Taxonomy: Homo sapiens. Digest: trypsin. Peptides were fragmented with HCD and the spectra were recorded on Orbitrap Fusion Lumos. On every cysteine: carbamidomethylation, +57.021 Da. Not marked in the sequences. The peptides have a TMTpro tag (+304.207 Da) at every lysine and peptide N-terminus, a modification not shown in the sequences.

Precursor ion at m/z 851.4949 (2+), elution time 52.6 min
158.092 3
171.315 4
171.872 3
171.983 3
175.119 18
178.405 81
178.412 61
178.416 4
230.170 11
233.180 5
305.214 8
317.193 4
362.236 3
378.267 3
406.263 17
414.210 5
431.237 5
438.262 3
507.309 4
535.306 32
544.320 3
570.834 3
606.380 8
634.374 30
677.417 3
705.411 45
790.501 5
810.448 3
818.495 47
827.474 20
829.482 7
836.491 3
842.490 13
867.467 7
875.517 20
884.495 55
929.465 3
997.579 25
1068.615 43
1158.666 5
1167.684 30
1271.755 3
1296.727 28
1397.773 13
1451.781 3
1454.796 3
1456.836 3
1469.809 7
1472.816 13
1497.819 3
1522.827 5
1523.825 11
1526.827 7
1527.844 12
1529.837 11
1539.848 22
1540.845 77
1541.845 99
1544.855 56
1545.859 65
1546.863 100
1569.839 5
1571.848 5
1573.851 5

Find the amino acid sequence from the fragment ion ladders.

For the precursor at m/z 851.4949 in charge state 2+, the neutral mass is 1700.975 Da.

y ions read from the C-terminal end; the starting point is water plus a proton (19.018):
y1 175.119: +156.101 = R
y3 317.193: +142.074 = tentatively A + A
y4 431.237: +114.044 = N
y5 544.320: +113.083 = L/I
y(n) 827.474: +283.154 = a stretch that the mass alone does not identify
y(n) 884.495: +57.021 = G
y(n) 997.579: +113.084 = L/I
y(n) 1068.615: +71.036 = A
y(n) 1167.684: +99.069 = V
y(n) 1296.727: +129.043 = E
Spacing between the final y ion and MH+: 405.26 = T with the terminal +304.21

The b ions, taken from the N-terminus, build up from a proton (1.007):
b1 406.263: +405.256 = T with the terminal +304.21
b2 535.306: +129.043 = E
b3 634.374: +99.068 = V
b4 705.411: +71.037 = A
b5 818.495: +113.084 = L/I
b6 875.517: +57.022 = G
b(n) 1158.666: +283.149 = possibly P + W
b(n) 1271.755: +113.089 = L/I
b(n) 1456.836: +185.081 = possibly A + N, or G + Q
What remains between the final b ion and the whole peptide (MH+, less water)? 227.14 = possibly A + R, or L/I + N, or Q + V

From b 1456.836, y 317.193 and the neutral mass: 71.04 = A
From b 1456.836, y 175.119 and the neutral mass: 71.03 = A

These steps get as far as TEVALG{283.149}LNAAR, leaving the gaps open. L is written for L/I.

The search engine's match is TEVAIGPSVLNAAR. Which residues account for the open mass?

283.149 Da is PSV, whose residues add up to 283.153.
The peptide's calculated mass is 1700.975 Da.

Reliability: confident, 99%
Peak annotations: 175.119 (y1 +R) | 317.193 (y3 +AA) | 431.237 (y4 +N) | 544.320 (y5 +L) | 827.474 (y8 +PSV) | 884.495 (y9 +G) | 997.579 (y10 +I) | 1068.615 (y11 +A) | 1167.684 (y12 +V) | 1296.727 (y13 +E) | 406.263 (b1 +T) | 535.306 (b2 +E) | 634.374 (b3 +V) | 705.411 (b4 +A) | 818.495 (b5 +I) | 875.517 (b6 +G) | 1158.666 (b9 +PSV) | 1271.755 (b10 +L) | 1456.836 (b12 +NA) | 158.092 (y1-NH3) | 414.210 (y4-NH3) | 810.448 (y8-NH3) | 867.467 (y9-NH3) | 378.267 (a1) | 507.309 (a2) | 606.380 (a3) | 677.417 (a4) | 790.501 (a5) | 842.490 (precursor-H2O++) | 305.214 (tag ion)